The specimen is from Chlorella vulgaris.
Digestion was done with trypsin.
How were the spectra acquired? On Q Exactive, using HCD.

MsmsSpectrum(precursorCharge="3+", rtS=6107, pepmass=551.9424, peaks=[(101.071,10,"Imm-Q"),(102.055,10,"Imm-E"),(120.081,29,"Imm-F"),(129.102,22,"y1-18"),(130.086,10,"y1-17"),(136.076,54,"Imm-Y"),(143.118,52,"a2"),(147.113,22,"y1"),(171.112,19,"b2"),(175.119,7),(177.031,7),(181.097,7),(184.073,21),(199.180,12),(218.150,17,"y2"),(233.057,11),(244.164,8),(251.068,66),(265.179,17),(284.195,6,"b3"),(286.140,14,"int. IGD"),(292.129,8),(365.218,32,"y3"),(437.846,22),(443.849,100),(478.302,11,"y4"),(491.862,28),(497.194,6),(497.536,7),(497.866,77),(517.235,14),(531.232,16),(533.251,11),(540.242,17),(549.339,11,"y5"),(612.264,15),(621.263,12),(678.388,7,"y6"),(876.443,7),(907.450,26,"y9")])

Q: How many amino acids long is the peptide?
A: A total of 16 residues.

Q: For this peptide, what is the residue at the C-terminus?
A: K, lysine.

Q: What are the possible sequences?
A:
  GLIGDYQGGDEAIFAK (near certain, 99%)

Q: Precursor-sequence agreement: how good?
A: A theoretical m/z of 551.9421 puts the error at +0.5 ppm.